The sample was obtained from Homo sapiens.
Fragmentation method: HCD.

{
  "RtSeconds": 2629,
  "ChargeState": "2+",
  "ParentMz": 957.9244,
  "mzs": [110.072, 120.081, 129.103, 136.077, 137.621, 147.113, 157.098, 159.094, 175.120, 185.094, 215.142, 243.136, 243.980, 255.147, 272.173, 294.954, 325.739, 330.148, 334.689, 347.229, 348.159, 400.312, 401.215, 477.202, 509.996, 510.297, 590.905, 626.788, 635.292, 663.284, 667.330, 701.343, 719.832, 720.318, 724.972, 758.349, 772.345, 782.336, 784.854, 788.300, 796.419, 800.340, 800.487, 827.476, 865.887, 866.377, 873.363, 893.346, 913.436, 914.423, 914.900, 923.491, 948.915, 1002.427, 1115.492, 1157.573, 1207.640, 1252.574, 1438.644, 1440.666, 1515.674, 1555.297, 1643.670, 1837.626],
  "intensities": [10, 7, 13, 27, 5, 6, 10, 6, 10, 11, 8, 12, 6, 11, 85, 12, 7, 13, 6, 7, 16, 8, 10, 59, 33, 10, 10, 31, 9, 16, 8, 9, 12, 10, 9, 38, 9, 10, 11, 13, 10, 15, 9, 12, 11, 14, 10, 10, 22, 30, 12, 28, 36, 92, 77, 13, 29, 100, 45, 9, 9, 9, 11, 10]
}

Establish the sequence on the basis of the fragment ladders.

The precursor ion (m/z 957.9244, charge 2+) has a neutral mass of 1913.834 Da.

y ladder as read from the C-terminus, with water plus a proton (19.018) as the base:
y1 175.120: +156.102 = R
y2 272.173: +97.053 = P
y3 401.215: +129.042 = E
y? 758.349: +357.134 = an unassigned stretch
y? 873.363: +115.014 = D
y? 1115.492: +242.129 = possibly E + L/I, or K + N (order not shown)
y? 1438.644: +323.152 = possibly H + W (order not shown)
Last y ion to whole peptide (MH+): 476.20 = an unassigned stretch

Series: b; read from: N-terminus; start: a proton (1.007):
b2 185.094: +184.087 = possibly P + S (order not shown)
b3 348.159: +163.065 = Y
b4 477.202: +129.043 = E
b5 663.284: +186.082 = W
b6 800.340: +137.056 = H
b7 913.436: +113.096 = L/I
b? 1643.670: +730.234 = an unassigned stretch
Final b -> MH+ less water: 253.16 = possibly P + R (order not shown)

Given the precursor mass, the b ion at 913.436 and the y ion at 873.363 break bonds that are 129.05 apart: E

So far the sequence reads <184.087>YEWHLED<357.134>EPR, with masses in place of the unread parts. I and L are not distinguished.

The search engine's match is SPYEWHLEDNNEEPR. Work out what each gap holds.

The gap of 184.087 is SP, calculated 184.085.
The gap of 357.134 is NNE, calculated 357.128.
Whole peptide: calculated 1913.818 Da, measured 1913.834.

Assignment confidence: 99%
Peaks accounted for:
- y1 +R, 175.120
- y2 +P, 272.173
- y3 +E, 401.215
- y6 +NNE, 758.349
- y7 +D, 873.363
- y8 +E, 1002.427
- y9 +L, 1115.492
- y10 +H, 1252.574
- y10++, 626.788
- y11 +W, 1438.644
- y11++, 719.832
- y13++ +YE, 865.887
- y14++ +P, 914.423
- b2 +SP, 185.094
- b3 +Y, 348.159
- b4 +E, 477.202
- b5 +W, 663.284
- b6 +H, 800.340
- b7 +L, 913.436
- b13, 1643.670
- y2-NH3, 255.147
- b3-H2O, 330.148
- b6-H2O, 782.336
- a2, 157.098
- a5, 635.292
- a6, 772.345
- p-H2O++, 948.915
- internal LE-CO, 215.142
- internal LE, 243.136
- immonium H, 110.072
- immonium Y, 136.077
- immonium W, 159.094